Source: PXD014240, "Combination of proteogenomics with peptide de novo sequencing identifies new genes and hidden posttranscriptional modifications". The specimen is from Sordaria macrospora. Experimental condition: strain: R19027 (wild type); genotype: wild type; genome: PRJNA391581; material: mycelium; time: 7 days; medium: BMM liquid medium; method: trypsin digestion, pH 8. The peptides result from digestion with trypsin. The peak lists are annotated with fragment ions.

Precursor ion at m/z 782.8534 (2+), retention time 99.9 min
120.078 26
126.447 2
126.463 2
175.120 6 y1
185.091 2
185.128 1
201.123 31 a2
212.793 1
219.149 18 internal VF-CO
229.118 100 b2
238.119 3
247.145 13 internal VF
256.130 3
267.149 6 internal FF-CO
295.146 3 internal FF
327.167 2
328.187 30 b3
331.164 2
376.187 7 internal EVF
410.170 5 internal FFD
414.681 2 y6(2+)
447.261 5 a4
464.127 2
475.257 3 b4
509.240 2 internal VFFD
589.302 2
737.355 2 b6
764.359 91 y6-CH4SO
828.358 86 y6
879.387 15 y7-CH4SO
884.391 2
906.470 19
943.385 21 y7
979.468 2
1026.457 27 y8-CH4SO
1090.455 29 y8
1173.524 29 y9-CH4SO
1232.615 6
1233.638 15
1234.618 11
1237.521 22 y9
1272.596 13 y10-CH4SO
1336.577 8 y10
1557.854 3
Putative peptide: VEVFFDPM[+15.9949]MMFR
Assignment confidence: 35%
Other possibilities: VEVFFDPMM[+15.9949]MFR [35%]; VEVFFDPMMM[+15.9949]FR [30%]
Protein match: Pathogen-related protein (SMACR_04517, A0A8S8ZL41)
Location: 221-232
Precursor neutral mass: 1563.692 Da